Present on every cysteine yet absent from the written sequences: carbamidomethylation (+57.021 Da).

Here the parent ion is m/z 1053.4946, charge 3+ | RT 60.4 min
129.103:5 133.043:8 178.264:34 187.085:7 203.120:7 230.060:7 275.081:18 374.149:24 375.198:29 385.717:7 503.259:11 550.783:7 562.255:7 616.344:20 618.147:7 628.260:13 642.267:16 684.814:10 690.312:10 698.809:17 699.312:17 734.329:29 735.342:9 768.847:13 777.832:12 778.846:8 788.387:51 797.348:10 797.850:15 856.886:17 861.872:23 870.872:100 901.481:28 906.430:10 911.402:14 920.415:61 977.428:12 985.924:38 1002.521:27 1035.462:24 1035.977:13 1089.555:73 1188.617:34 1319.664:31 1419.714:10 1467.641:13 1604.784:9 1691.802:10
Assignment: CNVSSLHTSHCLASGEVMVSTLGDLQGNGK
Confidence: 99%
PTMs: only the fixed ones
Monoisotopic mass: 3157.4591 Da
Intensity explained: 82%
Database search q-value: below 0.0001
Protein: Methanethiol oxidase (Selenbp1, P17563)
Taxon: Mus musculus
Residues whose order the peaks leave open: C1-N2, S4-H10, G15-E16, G23-D24, G27-K30
Ions assigned: 129.103 y1-H2O+, 133.043 a1+, 275.081 b2+, 374.149 b3+, 375.198 y4+, 503.259 y5+, 562.255 b10++, 616.344 y6+, 642.267 b11++, 698.809 b12++, 699.312 b12++ M+1, 734.329 b13++, 768.847 b14-H2O++, 777.832 b14++, 788.387 y8+, 797.348 b15-H2O++, 797.850 b15-NH3++, 861.872 b16-H2O++, 870.872 b16++, 901.481 y9+, 911.402 b17-H2O++, 920.415 b17++, 977.428 b18-NH3++, 985.924 b18++, 1002.521 y10+, 1035.462 b19++, 1089.555 y11+, 1188.617 y12+, 1319.664 y13+, 1467.641 b13+, 1604.784 y16+, 1691.802 y17+

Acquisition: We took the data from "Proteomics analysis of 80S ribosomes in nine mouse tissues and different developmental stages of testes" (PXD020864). Origin (species): Mus musculus. Sample conditions: material: kidney; time: adult; extract: 80S ribosome (monosome) proteins. The protein sample was treated with trypsin for digestion. MS2 spectra: HCD, acquired on Orbitrap Fusion Lumos.